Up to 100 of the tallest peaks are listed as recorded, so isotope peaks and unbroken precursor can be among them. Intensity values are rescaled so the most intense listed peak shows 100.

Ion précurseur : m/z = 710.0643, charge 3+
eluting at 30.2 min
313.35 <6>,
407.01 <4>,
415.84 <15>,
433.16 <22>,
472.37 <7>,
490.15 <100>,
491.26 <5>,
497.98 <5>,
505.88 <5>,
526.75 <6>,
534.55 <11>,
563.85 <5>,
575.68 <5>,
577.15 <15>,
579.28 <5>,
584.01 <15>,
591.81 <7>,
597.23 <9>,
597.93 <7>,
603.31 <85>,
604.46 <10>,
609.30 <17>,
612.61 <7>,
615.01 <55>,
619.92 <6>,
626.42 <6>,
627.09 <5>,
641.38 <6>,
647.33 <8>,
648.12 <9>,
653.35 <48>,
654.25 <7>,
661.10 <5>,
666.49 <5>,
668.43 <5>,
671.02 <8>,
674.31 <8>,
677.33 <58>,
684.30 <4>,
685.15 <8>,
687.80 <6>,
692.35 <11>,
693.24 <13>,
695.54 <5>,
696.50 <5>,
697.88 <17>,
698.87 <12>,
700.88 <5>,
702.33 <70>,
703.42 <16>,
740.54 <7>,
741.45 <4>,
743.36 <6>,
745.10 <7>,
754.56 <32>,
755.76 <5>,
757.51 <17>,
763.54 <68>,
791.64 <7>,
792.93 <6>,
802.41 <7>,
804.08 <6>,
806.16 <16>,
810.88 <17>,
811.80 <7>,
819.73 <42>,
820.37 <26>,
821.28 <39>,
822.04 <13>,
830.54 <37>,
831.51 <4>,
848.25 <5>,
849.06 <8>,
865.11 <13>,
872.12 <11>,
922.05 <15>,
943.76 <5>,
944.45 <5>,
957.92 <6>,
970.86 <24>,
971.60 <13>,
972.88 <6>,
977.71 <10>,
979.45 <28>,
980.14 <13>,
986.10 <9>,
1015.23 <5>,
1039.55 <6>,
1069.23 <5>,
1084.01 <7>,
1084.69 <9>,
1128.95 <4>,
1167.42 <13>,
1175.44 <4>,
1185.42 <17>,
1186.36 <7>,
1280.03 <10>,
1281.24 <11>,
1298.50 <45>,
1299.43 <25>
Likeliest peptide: VADNSGAKEVLTIKVLGGSNR, firm
Mods: none
Formula: C90H158N28O31
Monoisotopic mass: 2127.1648 Da
Matched intensity: 65%
Bond coverage: 17 of 20
Source protein: Large ribosomal subunit protein uL14 (rplN, A0A2T5IP84)
Protein positions: 10-30
Organism: Trichococcus patagoniensis
Precursor neutral mass: 2127.171 Da
Stretches of unproven order: E9-V10, G18-N20
Identified fragments: 433.16 y4, 490.15 y5, 603.31 y6, 702.33 y7, 830.54 y8, 415.84 y8++, 693.24 y13++, 757.51 y14++, 792.93 y15++, 821.28 y16++, 865.11 y17++, 577.15 y17+++, 922.05 y18++, 979.45 y19++, 653.35 y19+++, 1015.23 y20++, 677.33 y20+++, 743.36 b8, 971.60 b10, 1084.69 b11, 1185.42 b12, 1298.50 b13, 763.54 b15++, 819.73 b16++, 977.71 b20++, 597.23 b7-H2O, 754.56 b15-H2O++, 810.88 b16-H2O++, 615.01 b7 or y18+++, 491.26 y5 isotope, 604.46 y6 isotope, 703.42 y7 isotope, 831.51 y8 isotope, 1186.36 b12 isotope, 1299.43 b13 isotope

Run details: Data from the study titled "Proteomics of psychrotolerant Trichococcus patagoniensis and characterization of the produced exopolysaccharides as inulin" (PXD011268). Species: Trichococcus patagoniensis. The proteins were cleaved with trypsin. Fragmentation by CID; spectra measured on LTQ Orbitrap. Expect fragment mass errors of up to 0.5 m/z.